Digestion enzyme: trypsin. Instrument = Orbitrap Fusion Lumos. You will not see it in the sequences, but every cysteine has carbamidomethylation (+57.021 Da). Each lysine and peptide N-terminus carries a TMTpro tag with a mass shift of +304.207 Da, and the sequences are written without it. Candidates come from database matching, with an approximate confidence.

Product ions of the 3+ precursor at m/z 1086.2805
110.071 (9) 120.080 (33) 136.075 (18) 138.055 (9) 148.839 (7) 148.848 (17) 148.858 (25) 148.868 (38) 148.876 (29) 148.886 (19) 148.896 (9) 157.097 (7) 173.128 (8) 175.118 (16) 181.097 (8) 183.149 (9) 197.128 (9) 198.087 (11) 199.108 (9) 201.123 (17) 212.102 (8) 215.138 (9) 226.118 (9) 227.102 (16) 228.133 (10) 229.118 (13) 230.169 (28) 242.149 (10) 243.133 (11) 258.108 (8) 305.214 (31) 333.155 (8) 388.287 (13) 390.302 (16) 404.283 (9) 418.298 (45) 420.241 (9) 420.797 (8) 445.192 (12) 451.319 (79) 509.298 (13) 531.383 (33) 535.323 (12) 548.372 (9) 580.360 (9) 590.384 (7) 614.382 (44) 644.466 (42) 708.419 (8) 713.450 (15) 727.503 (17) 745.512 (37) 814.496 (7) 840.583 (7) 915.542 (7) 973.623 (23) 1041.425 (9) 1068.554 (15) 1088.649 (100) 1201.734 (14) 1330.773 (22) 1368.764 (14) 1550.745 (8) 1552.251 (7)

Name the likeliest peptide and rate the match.
  ILLTLDDIELSLNMPELNTTVYK (prob. 99%)

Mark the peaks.
- y1, 451.32
- y2, 614.38
- y3, 713.45
- y4, 814.50
- y5, 915.54
- y9, 1368.76
- b1, 418.30
- b2, 531.38
- b3, 644.47
- b4, 745.51
- b6, 973.62
- b7, 1088.65
- b8, 1201.73
- b9, 1330.77
- b4-H2O, 727.50
- b5-H2O, 840.58
- a1, 390.30
- int. LS-CO, 173.13
- int. LT-H2O, 197.13
- int. PE-CO, 199.11
- int. LS, 201.12
- int. LT, 215.14
- int. PE, 227.10
- int. LN, 228.13
- int. LD, 229.12
- int. IE, 243.13
- int. TLDD, 445.19
- immonium Y, 136.08
- intact tag, 305.21

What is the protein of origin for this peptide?
Utrophin (Utrn, E9Q6R7), residues 1879 to 1901.

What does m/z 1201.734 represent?
mz=1201.734; ion=b8; description=the first 8 residues (ILLTLDDI), charge 1+

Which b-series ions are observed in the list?
b1, b2, b3, b4, b6, b7, b8 and b9.

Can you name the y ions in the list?
y1, y2, y3, y4, y5 and y9.